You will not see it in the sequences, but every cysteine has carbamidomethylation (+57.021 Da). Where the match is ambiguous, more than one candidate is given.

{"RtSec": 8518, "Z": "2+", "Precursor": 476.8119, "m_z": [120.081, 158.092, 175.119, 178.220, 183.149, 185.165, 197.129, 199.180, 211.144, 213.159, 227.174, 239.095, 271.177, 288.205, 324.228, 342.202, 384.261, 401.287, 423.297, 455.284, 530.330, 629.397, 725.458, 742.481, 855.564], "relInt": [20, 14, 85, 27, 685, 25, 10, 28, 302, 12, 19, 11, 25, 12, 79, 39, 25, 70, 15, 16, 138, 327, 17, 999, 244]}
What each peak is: 175.119 -> y1, 288.205 -> y2, 401.287 -> y3, 530.330 -> y4, 629.397 -> y5, 742.481 -> y6, 855.564 -> y7, 211.144 -> b2, 324.228 -> b3, 423.297 -> b4, 158.092 -> y1-NH3, 271.177 -> y2-NH3, 384.261 -> y3-NH3, 725.458 -> y6-NH3, 183.149 -> a2, 185.165 -> int(LV-CO), 199.180 -> int(IL-CO), 213.159 -> int(LV), 227.174 -> int(IL), 342.202 -> int(LVE), 455.284 -> int(ILVE)
ID: PILVELLR (prob. 99%)
PTMs: none
Molecular formula: C45H81N11O11
Calculated monoisotopic mass: 951.6117 Da
Share of listed intensity explained: 98%

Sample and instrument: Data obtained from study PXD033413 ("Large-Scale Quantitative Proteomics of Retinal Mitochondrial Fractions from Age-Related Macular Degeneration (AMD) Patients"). This one is from Homo sapiens. The digestion used trypsin. MS/MS acquired on Orbitrap Fusion Lumos.